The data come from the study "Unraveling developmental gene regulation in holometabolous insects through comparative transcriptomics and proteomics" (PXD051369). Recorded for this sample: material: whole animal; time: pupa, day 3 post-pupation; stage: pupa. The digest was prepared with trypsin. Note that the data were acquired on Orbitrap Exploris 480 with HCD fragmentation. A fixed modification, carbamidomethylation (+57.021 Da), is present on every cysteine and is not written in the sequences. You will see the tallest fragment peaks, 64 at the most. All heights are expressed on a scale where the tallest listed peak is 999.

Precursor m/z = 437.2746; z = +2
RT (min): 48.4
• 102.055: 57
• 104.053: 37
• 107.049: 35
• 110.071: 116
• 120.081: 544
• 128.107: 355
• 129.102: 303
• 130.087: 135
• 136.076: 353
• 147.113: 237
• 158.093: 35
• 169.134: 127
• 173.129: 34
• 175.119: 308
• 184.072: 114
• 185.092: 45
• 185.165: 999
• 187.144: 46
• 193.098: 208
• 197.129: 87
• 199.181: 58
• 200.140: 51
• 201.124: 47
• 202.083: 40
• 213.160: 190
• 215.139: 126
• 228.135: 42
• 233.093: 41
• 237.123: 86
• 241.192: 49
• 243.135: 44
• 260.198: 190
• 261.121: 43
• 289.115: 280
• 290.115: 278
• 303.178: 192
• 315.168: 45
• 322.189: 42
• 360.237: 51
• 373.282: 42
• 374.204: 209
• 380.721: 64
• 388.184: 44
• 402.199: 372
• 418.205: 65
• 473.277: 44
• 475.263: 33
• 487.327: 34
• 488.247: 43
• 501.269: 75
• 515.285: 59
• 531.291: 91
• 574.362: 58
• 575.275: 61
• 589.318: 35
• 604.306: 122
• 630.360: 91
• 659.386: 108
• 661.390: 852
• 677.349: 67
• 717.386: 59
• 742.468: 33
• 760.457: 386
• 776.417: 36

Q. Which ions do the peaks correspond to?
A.
mz,ion
185.165,a2
661.390,y6
760.457,y7
402.199,internal SSNI
129.102,y1-18
289.115,internal SSN
147.113,y1
213.160,b2
260.198,y2
130.087,y1-17
501.269,b5
574.362,y5
315.168,internal SNI
388.184,internal VSSN
473.277,a5
373.282,y3
487.327,y4

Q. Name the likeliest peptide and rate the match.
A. IVSSNIIK (0.99)

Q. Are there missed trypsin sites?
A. None.

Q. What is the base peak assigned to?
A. The peak at m/z 185.165 is the ion a2, which here means the first 2 residues (IV), charge 1+, minus CO.

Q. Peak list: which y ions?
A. y1, y2, y3, y4, y5, y6 and y7.